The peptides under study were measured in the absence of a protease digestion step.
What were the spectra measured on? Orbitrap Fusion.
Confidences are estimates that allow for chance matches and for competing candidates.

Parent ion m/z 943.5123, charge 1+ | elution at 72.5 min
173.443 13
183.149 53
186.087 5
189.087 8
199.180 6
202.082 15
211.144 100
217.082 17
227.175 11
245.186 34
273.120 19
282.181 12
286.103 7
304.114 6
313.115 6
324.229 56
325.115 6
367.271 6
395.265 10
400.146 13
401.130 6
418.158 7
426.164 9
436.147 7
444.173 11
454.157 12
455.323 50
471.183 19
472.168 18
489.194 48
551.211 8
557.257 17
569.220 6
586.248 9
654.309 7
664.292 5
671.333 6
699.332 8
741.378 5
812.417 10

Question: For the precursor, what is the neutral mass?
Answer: 942.505 Da. Working: subtract the proton mass 1.00728 from the m/z, then multiply by 1.

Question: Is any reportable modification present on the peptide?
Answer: No reportable modification.

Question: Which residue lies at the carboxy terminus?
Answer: L/I, that is, leucine or isoleucine.

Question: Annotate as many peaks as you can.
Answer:
m/z 245.186: y2
m/z 455.323: y4
m/z 217.082: b2
m/z 304.114: b3
m/z 418.158: b4
m/z 489.194: b5
m/z 586.248: b6
m/z 699.332: b7
m/z 812.417: b8
m/z 227.175: y2-H2O
m/z 400.146: b4-H2O
m/z 401.130: b4-NH3
m/z 471.183: b5-H2O
m/z 472.168: b5-NH3
m/z 569.220: b6-NH3
m/z 189.087: a2
m/z 671.333: a7
m/z 273.120: internal-SNA
m/z 282.181: internal-APL
m/z 324.229: internal-PLL
m/z 395.265: internal-APLL

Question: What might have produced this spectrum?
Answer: SESNAPLLI (near certain)

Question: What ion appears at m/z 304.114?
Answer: m/z 304.114: b3, the first 3 residues (SES), charge 1+.

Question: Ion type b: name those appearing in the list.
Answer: b2, b3, b4, b5, b6, b7 and b8.